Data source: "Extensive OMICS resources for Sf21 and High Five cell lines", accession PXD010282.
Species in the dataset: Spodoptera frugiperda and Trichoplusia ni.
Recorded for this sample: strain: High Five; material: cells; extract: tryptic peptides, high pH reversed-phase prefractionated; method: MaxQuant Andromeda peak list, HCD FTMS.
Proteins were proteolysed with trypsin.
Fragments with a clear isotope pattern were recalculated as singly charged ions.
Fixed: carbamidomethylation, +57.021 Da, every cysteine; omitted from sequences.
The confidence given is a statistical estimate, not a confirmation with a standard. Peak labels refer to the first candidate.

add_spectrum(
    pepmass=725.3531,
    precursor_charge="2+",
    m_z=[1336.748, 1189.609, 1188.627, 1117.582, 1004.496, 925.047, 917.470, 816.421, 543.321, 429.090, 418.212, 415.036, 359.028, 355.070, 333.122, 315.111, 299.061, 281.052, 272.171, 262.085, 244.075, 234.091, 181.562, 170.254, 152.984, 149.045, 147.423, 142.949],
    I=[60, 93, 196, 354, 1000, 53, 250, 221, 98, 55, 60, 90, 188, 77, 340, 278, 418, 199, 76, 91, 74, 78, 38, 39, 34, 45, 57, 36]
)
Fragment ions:
272.17  y2
543.32  y5
816.42  y8
917.47  y9
1004.50  y10
1117.58  y11
1188.63  y12
262.09  b2
333.12  b3
244.08  b2-H2O
315.11  b3-H2O
234.09  a2
Peptide call: CTAISTGSEGTIPR (confidence 99%)
Mods: only the fixed ones
Elemental formula: C58H100N18O23S
Bond coverage: 7 of 13
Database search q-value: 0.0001
From protein: Cytoplasmic tRNA 2-thiolation protein 1 (LOC113504523, A0A7E5WQN9)
Residues: 191-204
Species: Trichoplusia ni
Neutral mass: 1448.692 Da
Order not fixed by the main ion series: C1-T2, G7-E9, G10-I12, P13-R14